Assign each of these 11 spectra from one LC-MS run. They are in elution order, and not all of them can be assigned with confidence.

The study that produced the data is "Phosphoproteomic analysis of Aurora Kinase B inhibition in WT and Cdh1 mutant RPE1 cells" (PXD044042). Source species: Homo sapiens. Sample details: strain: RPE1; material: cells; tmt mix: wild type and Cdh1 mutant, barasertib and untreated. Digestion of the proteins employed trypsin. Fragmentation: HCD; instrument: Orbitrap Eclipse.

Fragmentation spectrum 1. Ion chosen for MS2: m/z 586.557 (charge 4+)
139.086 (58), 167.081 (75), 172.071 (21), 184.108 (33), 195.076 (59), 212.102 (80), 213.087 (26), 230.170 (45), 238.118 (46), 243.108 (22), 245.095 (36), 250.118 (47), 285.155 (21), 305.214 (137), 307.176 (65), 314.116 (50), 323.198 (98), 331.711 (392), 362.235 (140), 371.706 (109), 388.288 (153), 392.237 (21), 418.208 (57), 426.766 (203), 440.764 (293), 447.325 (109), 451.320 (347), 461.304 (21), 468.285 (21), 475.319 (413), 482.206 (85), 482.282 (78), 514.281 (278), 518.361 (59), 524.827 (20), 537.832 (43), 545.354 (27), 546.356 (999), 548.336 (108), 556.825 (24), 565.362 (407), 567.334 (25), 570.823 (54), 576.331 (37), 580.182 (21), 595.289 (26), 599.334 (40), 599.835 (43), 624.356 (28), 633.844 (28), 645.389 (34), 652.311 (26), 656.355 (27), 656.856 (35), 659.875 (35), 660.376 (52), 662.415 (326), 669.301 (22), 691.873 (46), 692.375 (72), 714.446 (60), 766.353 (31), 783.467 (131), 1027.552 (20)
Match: (+304.21)-GIAPAS(+79.97)PM(+15.99)LGNASNPNK(+304.21)
Estimated confidence: 99%
Peak identities: 451.320 -> y1 | 565.362 -> y2 | 662.415 -> y3 | 331.711 -> y3++ | 362.235 -> b1 | 475.319 -> b2 | 546.356 -> b3 | 714.446 -> b5 | 548.336 -> y2-NH3 | 645.389 -> y3-NH3 | 323.198 -> y3-NH3++ | 783.467 -> b6-H3PO4 | 1027.552 -> b8-H3PO4 | 447.325 -> a2 | 518.361 -> a3 | 172.071 -> int(GN) | 184.108 -> int(NP-CO) | 212.102 -> int(NP) | 243.108 -> int(GNA) | 245.095 -> int(PM(+15.99)) | 285.155 -> int(LGN) | 580.182 -> int(PAS(+79.97)PM(+15.99)) | 305.214 -> whole tag

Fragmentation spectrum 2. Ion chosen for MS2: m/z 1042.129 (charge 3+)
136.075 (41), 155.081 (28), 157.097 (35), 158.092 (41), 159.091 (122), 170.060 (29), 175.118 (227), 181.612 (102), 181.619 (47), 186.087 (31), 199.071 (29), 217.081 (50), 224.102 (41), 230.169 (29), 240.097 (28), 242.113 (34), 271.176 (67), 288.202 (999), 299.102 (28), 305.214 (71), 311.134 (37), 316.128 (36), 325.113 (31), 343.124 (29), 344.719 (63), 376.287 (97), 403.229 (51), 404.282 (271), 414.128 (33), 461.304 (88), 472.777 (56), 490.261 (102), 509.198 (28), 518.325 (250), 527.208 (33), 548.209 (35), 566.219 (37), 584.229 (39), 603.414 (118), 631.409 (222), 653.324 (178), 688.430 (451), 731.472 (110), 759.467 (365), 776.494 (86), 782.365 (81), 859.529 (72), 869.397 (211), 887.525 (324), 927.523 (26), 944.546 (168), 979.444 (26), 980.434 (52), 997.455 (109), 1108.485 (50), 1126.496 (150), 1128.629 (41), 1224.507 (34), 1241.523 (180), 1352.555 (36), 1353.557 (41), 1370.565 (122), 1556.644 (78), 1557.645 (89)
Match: (+304.21)-VGGLGAQGPSGS(+79.97)SEWEDEQSEYSDIR
Estimated confidence: 50%
Could also be: (+304.21)-VGGLGAQGPSGSS(+79.97)EWEDEQSEYSDIR [40%]
Positional isomers that this scan does not fully resolve.
Peak identities for the first candidate: 175.118 -> y1 | 288.202 -> y2 | 403.229 -> y3 | 490.261 -> y4 | 653.324 -> y5 | 782.365 -> y6 | 869.397 -> y7 | 997.455 -> y8 | 1126.496 -> y9 | 1241.523 -> y10 | 1370.565 -> y11 | 1556.644 -> y12 | 404.282 -> b1 | 461.304 -> b2 | 518.325 -> b3 | 631.409 -> b4 | 688.430 -> b5 | 759.467 -> b6 | 887.525 -> b7 | 944.546 -> b8 | 1128.629 -> b10 | 158.092 -> y1-NH3 | 271.176 -> y2-NH3 | 979.444 -> y8-H2O | 980.434 -> y8-NH3 | 1108.485 -> y9-H2O | 1224.507 -> y10-NH3 | 1352.555 -> y11-H2O | 927.523 -> b8-NH3 | 376.287 -> a1 | 603.414 -> a4 | 731.472 -> a6 | 859.529 -> a7 | 155.081 -> int(GP) | 186.087 -> int(QG) | 199.071 -> int(SE-H2O) | 217.081 -> int(SE) | 224.102 -> int(GPS-H2O) | 242.113 -> int(GPS) | 316.128 -> int(EW) | 136.075 -> Y immonium | 159.091 -> W immonium | 305.214 -> whole tag | 1353.557 -> y11-H2O 13C | 1557.645 -> y12 13C

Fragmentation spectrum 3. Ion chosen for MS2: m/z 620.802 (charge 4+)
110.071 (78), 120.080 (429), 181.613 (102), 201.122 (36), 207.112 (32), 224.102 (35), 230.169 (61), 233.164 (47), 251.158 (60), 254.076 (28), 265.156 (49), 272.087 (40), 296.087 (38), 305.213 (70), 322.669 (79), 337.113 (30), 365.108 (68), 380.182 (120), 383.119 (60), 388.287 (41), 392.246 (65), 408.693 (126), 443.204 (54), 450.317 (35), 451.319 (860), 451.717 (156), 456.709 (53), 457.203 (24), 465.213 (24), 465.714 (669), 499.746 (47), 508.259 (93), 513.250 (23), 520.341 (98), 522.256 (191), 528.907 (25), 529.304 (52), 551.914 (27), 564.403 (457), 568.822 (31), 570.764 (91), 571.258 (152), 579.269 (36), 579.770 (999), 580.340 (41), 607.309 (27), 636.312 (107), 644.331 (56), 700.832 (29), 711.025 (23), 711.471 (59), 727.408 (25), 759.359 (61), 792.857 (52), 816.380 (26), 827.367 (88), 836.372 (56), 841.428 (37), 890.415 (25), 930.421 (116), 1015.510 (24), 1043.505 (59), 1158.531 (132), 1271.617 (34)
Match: (+304.21)-SHDDGNIDLES(+79.97)DSFLK(+304.21)
Estimated confidence: 90%
Could also be: (+304.21)-SHDDGNIDLESDS(+79.97)FLK(+304.21) [10%]
Positional isomers that this scan does not fully resolve.
Peak identities for the first candidate: 451.319 -> y1 | 564.403 -> y2 | 711.471 -> y3 | 392.246 -> b1 | 529.304 -> b2 | 265.156 -> b2++ | 644.331 -> b3 | 322.669 -> b3++ | 759.359 -> b4 | 380.182 -> b4++ | 816.380 -> b5 | 408.693 -> b5++ | 930.421 -> b6 | 465.714 -> b6++ | 1043.505 -> b7 | 522.256 -> b7++ | 1158.531 -> b8 | 579.770 -> b8++ | 1271.617 -> b9 | 636.312 -> b9++ | 700.832 -> b10++ | 456.709 -> b6-H2O++ | 457.203 -> b6-NH3++ | 513.250 -> b7-H2O++ | 570.764 -> b8-H2O++ | 571.258 -> b8-NH3++ | 792.857 -> b12-H3PO4++ | 836.372 -> b13-H3PO4++ | 1015.510 -> a7 | 110.071 -> H immonium | 120.080 -> F immonium | 305.213 -> whole tag

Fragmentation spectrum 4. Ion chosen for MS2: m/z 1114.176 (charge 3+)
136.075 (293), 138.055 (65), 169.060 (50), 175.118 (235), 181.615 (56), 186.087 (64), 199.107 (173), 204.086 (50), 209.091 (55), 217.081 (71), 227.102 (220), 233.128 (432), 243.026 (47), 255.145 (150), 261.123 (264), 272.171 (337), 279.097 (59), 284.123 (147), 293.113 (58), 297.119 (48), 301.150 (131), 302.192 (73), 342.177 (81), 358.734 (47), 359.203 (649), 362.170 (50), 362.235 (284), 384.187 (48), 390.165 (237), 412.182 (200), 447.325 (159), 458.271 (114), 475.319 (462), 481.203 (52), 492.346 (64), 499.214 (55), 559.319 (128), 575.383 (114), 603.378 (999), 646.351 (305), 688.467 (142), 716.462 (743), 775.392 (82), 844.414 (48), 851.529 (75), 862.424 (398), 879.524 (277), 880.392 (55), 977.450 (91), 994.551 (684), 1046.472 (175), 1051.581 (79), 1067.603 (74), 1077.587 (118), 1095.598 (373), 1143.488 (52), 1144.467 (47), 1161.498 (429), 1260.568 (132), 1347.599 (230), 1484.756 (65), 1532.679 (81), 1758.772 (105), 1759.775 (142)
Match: (+304.21)-GIQLYDTPYEPEGQSVDS(+79.97)DSESTVSPR
Estimated confidence: 99%
Peak identities: 175.118 -> y1 | 272.171 -> y2 | 359.203 -> y3 | 458.271 -> y4 | 559.319 -> y5 | 646.351 -> y6 | 775.392 -> y7 | 862.424 -> y8 | 977.450 -> y9 | 362.235 -> b1 | 475.319 -> b2 | 603.378 -> b3 | 716.462 -> b4 | 879.524 -> b5 | 994.551 -> b6 | 1095.598 -> b7 | 1484.756 -> b10 | 255.145 -> y2-NH3 | 342.177 -> y3-NH3 | 844.414 -> y8-H2O | 1046.472 -> y10-H3PO4 | 1161.498 -> y11-H3PO4 | 1260.568 -> y12-H3PO4 | 1347.599 -> y13-H3PO4 | 1532.679 -> y15-H3PO4 | 1758.772 -> y17-H3PO4 | 1077.587 -> b7-H2O | 447.325 -> a2 | 575.383 -> a3 | 688.467 -> a4 | 851.529 -> a5 | 1067.603 -> a7 | 186.087 -> int(GQ) | 199.107 -> int(TP) | 209.091 -> int(EP-H2O) | 217.081 -> int(DT) | 227.102 -> int(EP) | 233.128 -> int(PY-CO) | 261.123 -> int(PY) | 279.097 -> int(YD) | 284.123 -> int(PEG) | 293.113 -> int(YE) | 362.170 -> int(TPY) | 390.165 -> int(PYE) | 412.182 -> int(PEGQ) | 499.214 -> int(PEGQS) | 136.075 -> Y immonium | 1759.775 -> y17-H3PO4 13C

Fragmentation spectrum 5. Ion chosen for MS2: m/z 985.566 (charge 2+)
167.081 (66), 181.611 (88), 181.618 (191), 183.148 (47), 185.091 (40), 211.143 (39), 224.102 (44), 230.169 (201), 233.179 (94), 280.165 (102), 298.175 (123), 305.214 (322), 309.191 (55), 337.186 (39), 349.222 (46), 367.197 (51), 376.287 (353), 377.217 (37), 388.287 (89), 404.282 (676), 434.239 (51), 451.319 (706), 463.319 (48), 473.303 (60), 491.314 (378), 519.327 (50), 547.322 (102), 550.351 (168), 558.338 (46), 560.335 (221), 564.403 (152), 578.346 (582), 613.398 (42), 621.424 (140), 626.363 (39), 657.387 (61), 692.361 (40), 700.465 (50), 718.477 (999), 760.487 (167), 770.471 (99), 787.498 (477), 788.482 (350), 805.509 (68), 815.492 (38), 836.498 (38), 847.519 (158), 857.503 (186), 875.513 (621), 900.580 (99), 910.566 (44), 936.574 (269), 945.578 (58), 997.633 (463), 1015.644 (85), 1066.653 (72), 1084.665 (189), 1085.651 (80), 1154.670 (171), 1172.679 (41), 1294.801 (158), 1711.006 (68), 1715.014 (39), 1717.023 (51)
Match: (+304.21)-VSSPLSPLS(+79.97)PGIK(+304.21)
Estimated confidence: 99%
Peak identities: 451.319 -> y1 | 564.403 -> y2 | 621.424 -> y3 | 718.477 -> y4 | 404.282 -> b1 | 491.314 -> b2 | 578.346 -> b3 | 788.482 -> b5 | 875.513 -> b6 | 1085.651 -> b8 | 700.465 -> y4-H2O | 787.498 -> y5-H3PO4 | 900.580 -> y6-H3PO4 | 997.633 -> y7-H3PO4 | 1084.665 -> y8-H3PO4 | 1294.801 -> y10-H3PO4 | 473.303 -> b2-H2O | 560.335 -> b3-H2O | 657.387 -> b4-H2O | 770.471 -> b5-H2O | 857.503 -> b6-H2O | 1154.670 -> b9-H3PO4 | 376.287 -> a1 | 463.319 -> a2 | 550.351 -> a3 | 760.487 -> a5 | 847.519 -> a6 | 936.574 -> parent-H3PO4++ | 167.081 -> int(SP-H2O) | 183.148 -> int(PL-CO) | 185.091 -> int(SP) | 211.143 -> int(PL) | 280.165 -> int(SPL-H2O) | 298.175 -> int(SPL) | 305.214 -> whole tag

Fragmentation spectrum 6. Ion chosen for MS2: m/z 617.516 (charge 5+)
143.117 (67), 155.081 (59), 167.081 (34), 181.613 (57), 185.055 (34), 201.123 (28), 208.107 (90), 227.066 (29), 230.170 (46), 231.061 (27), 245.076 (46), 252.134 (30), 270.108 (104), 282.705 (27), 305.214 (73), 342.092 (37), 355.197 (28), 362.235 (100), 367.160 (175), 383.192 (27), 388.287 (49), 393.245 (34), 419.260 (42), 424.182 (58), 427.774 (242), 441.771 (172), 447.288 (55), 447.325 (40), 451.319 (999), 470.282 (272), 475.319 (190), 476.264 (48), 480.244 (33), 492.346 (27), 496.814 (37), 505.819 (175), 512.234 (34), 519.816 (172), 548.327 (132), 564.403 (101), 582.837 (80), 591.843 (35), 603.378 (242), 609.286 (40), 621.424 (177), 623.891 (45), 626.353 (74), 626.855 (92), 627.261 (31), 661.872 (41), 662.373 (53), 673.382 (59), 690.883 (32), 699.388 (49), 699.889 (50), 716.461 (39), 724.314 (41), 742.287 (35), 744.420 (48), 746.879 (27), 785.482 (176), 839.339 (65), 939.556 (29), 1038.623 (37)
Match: (+304.21)-GIQLS(+79.97)PGVGSSAGPPGDLEDDEGLK(+304.21)
Estimated confidence: 90%
Peak identities: 451.319 -> y1 | 564.403 -> y2 | 282.705 -> y2++ | 621.424 -> y3 | 362.235 -> b1 | 475.319 -> b2 | 603.378 -> b3 | 716.461 -> b4 | 785.482 -> b5-H3PO4 | 939.556 -> b7-H3PO4 | 1038.623 -> b8-H3PO4 | 447.325 -> a2 | 252.134 -> int(GPP) | 270.108 -> int(PGD) | 367.160 -> int(PPGD) | 383.192 -> int(PGDL) | 480.244 -> int(PPGDL) | 512.234 -> int(PGDLE) | 609.286 -> int(PPGDLE) | 627.261 -> int(PGDLED) | 305.214 -> whole tag

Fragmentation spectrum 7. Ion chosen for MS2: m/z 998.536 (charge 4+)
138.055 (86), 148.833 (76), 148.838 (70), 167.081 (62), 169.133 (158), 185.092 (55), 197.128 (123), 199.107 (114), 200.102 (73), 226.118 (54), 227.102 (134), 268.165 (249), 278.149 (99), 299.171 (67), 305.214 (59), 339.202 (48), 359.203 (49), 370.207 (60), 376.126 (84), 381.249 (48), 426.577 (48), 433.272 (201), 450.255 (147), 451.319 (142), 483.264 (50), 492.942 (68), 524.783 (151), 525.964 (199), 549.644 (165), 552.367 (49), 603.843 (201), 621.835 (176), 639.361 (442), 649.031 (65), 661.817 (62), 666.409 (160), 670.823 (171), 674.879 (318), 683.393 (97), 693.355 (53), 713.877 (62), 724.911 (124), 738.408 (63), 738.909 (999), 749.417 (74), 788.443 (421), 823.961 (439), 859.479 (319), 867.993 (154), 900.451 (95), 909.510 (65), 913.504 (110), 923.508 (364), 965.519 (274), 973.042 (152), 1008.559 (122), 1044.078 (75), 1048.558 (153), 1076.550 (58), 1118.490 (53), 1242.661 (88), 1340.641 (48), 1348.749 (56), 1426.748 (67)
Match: (+304.21)-RPPEEPPVAAQVAAQVAAPVALPSPPT(+79.97)PSDGGTK(+304.21)
Estimated confidence: 98%
Peak identities: 451.319 -> y1 | 552.367 -> y2 | 666.409 -> y4 | 965.519 -> y7 | 483.264 -> y7++ | 1340.641 -> y10 | 670.823 -> y10++ | 913.504 -> b5 | 603.843 -> b8++ | 639.361 -> b9++ | 1348.749 -> b10 | 674.879 -> b10++ | 738.909 -> b11++ | 788.443 -> b12++ | 823.961 -> b13++ | 859.479 -> b14++ | 923.508 -> b15++ | 973.042 -> b16++ | 1008.559 -> b17++ | 1044.078 -> b18++ | 1048.558 -> y8-H3PO4 | 524.783 -> y8-H3PO4++ | 1242.661 -> y10-H3PO4 | 621.835 -> y10-H3PO4++ | 661.817 -> y10-H2O++ | 1426.748 -> y12-H3PO4 | 713.877 -> y12-H3PO4++ | 167.081 -> int(PS-H2O) | 169.133 -> int(PV-CO) | 185.092 -> int(PS) | 197.128 -> int(PV) | 199.107 -> int(PE-CO) | 200.102 -> int(AQ) | 227.102 -> int(PE) | 268.165 -> int(PVA) | 299.171 -> int(AQV) | 339.202 -> int(PVAA) | 370.207 -> int(VAAQ) | 376.126 -> int(PPT(+79.97)) | 381.249 -> int(PVAL) | 305.214 -> whole tag

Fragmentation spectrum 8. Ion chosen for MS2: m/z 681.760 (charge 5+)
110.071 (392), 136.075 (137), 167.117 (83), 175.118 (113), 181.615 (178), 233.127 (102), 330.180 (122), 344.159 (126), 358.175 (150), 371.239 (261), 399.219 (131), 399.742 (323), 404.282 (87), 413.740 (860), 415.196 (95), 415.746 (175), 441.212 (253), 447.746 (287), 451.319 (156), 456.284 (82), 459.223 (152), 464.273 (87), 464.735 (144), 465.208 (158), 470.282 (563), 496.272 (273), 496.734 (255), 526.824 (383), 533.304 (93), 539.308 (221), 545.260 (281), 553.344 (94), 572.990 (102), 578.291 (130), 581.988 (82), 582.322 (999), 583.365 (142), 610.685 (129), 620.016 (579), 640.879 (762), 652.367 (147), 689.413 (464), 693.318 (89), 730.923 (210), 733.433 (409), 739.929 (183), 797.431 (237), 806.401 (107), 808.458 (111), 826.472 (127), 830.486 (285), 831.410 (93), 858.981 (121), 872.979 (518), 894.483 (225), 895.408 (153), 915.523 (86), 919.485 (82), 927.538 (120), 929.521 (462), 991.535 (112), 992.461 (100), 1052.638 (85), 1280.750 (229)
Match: (+304.21)-VLGDHLLLDPTHELPPYTPPPM(+15.99)LS(+79.97)PVR
Estimated confidence: 99%
Peak identities: 175.118 -> y1 | 371.239 -> y3 | 895.408 -> y7 | 992.461 -> y8 | 496.734 -> y8++ | 545.260 -> y9++ | 404.282 -> b1 | 689.413 -> b4 | 826.472 -> b5 | 413.740 -> b5++ | 470.282 -> b6++ | 1052.638 -> b7 | 526.824 -> b7++ | 583.365 -> b8++ | 1280.750 -> b9 | 640.879 -> b9++ | 739.929 -> b11++ | 808.458 -> b12++ | 539.308 -> b12+++ | 872.979 -> b13++ | 582.322 -> b13+++ | 929.521 -> b14++ | 620.016 -> b14+++ | 652.367 -> b15+++ | 553.344 -> y5-H3PO4 | 797.431 -> y7-H3PO4 | 831.410 -> y7-CH4SO | 399.219 -> y7-H3PO4++ | 894.483 -> y8-H3PO4 | 447.746 -> y8-H3PO4++ | 464.735 -> y8-CH4SO++ | 991.535 -> y9-H3PO4 | 496.272 -> y9-H3PO4++ | 730.923 -> b11-H2O++ | 358.175 -> int(PPY) | 459.223 -> int(PPYT) | 465.208 -> int(PTHE) | 578.291 -> int(PTHEL) | 110.071 -> H immonium | 136.075 -> Y immonium

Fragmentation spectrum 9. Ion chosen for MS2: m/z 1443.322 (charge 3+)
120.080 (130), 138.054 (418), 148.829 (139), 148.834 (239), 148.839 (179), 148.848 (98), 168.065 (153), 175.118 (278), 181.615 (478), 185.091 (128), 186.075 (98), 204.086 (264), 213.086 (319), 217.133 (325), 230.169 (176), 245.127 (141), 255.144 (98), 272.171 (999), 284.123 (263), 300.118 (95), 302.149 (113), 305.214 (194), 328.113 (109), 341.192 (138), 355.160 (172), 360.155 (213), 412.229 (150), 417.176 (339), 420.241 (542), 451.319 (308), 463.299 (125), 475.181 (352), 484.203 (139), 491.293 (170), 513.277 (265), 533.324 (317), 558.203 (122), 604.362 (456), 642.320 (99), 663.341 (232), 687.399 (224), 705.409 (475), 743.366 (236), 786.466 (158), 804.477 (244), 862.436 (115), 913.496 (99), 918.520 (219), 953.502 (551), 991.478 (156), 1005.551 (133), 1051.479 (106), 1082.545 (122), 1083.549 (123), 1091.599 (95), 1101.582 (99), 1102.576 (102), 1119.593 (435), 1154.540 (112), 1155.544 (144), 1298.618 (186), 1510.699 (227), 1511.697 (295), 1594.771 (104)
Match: (+304.21)-DLATVNSNPFDDPDAAELNPFGDPDSEEPITETAS(+79.97)PR
Estimated confidence: 99%
Peak identities: 175.118 -> y1 | 272.171 -> y2 | 1051.479 -> y9 | 420.241 -> b1 | 533.324 -> b2 | 604.362 -> b3 | 705.409 -> b4 | 804.477 -> b5 | 918.520 -> b6 | 1005.551 -> b7 | 1119.593 -> b8 | 255.144 -> y2-NH3 | 341.192 -> y3-H3PO4 | 412.229 -> y4-H3PO4 | 513.277 -> y5-H3PO4 | 642.320 -> y6-H3PO4 | 743.366 -> y7-H3PO4 | 953.502 -> y9-H3PO4 | 1082.545 -> y10-H3PO4 | 1298.618 -> y12-H3PO4 | 1510.699 -> y14-H3PO4 | 687.399 -> b4-H2O | 786.466 -> b5-H2O | 1101.582 -> b8-H2O | 1102.576 -> b8-NH3 | 1091.599 -> a8 | 185.091 -> int(DP-CO) | 213.086 -> int(DP) | 217.133 -> int(PF-CO) | 245.127 -> int(PF) | 284.123 -> int(PDA) | 300.118 -> int(PDS) | 302.149 -> int(PFG) | 328.113 -> int(DDP) | 355.160 -> int(PDAA) | 360.155 -> int(PFD) | 417.176 -> int(PFGD) | 475.181 -> int(PFDD) | 484.203 -> int(PDAAE) | 558.203 -> int(PDSEE) | 120.080 -> F immonium | 305.214 -> whole tag | 1083.549 -> y10-H3PO4 13C | 1511.697 -> y14-H3PO4 13C

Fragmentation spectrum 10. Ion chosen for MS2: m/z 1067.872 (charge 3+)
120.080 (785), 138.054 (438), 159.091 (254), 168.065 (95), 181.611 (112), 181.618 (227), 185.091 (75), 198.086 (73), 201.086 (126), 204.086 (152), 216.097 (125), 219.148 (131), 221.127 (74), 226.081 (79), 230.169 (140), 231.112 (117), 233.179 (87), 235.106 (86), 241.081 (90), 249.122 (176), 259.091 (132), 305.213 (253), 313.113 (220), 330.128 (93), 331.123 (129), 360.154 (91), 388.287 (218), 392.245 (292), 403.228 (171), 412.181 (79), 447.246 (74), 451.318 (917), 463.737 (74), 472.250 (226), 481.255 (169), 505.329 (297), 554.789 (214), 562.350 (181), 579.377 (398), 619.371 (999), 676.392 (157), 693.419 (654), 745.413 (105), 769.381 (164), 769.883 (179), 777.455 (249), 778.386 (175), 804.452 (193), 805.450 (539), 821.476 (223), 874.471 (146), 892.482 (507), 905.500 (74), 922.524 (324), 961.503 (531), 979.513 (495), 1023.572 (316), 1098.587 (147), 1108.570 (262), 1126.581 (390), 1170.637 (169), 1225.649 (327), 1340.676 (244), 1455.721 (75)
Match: (+304.21)-SLNWSSFVDNTFAEEFTTQNQK(+304.21)
Estimated confidence: 99%
Peak identities: 451.318 -> y1 | 579.377 -> y2 | 693.419 -> y3 | 821.476 -> y4 | 922.524 -> y5 | 1023.572 -> y6 | 1170.637 -> y7 | 392.245 -> b1 | 505.329 -> b2 | 619.371 -> b3 | 805.450 -> b4 | 892.482 -> b5 | 979.513 -> b6 | 1126.581 -> b7 | 1225.649 -> b8 | 1340.676 -> b9 | 562.350 -> y2-NH3 | 676.392 -> y3-NH3 | 804.452 -> y4-NH3 | 905.500 -> y5-NH3 | 874.471 -> b5-H2O | 961.503 -> b6-H2O | 1108.570 -> b7-H2O | 777.455 -> a4 | 1098.587 -> a7 | 198.086 -> int(NT-H2O) | 201.086 -> int(AE) | 216.097 -> int(NT) | 221.127 -> int(TF-CO) | 231.112 -> int(TF-H2O) | 235.106 -> int(SF) | 241.081 -> int(EE-H2O) | 249.122 -> int(TF) | 259.091 -> int(EE) | 313.113 -> int(DNT-H2O) | 330.128 -> int(AEE) | 331.123 -> int(DNT) | 120.080 -> F immonium | 159.091 -> W immonium | 305.213 -> whole tag

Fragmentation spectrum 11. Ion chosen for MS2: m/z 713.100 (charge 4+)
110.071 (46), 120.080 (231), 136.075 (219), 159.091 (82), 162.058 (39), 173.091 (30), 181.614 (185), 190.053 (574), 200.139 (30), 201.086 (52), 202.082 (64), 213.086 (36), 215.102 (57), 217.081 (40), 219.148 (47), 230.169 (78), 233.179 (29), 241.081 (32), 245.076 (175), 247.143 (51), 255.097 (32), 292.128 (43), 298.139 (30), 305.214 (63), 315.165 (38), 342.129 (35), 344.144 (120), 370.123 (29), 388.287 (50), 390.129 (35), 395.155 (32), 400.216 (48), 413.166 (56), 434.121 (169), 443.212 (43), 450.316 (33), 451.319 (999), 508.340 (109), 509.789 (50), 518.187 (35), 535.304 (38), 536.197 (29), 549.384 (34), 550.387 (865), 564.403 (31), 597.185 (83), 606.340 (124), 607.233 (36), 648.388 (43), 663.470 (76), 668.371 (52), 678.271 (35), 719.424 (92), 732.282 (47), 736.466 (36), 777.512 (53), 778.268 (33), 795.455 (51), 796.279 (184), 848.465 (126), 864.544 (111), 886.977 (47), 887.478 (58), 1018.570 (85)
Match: (+42.01)-M(+15.99)EDYQAAEETAFVVDEVSNIVK(+304.21)
Estimated confidence: 90%
Peak identities: 451.319 -> y1 | 550.387 -> y2 | 663.470 -> y3 | 777.512 -> y4 | 864.544 -> y5 | 190.053 -> b1 | 434.121 -> b3 | 597.185 -> b4 | 796.279 -> b6 | 255.097 -> b2-CH4SO | 370.123 -> b3-CH4SO | 732.282 -> b6-CH4SO | 778.268 -> b6-H2O | 162.058 -> a1 | 173.091 -> int(TA) | 201.086 -> int(AE) | 202.082 -> int(SN) | 215.102 -> int(VD) | 217.081 -> int(ED-CO) | 219.148 -> int(FV-CO) | 245.076 -> int(ED) | 247.143 -> int(FV) | 292.128 -> int(YQ) | 315.165 -> int(SNI) | 344.144 -> int(VDE) | 443.212 -> int(VVDE) | 536.197 -> int(EDYQ) | 120.080 -> F immonium | 136.075 -> Y immonium | 305.214 -> whole tag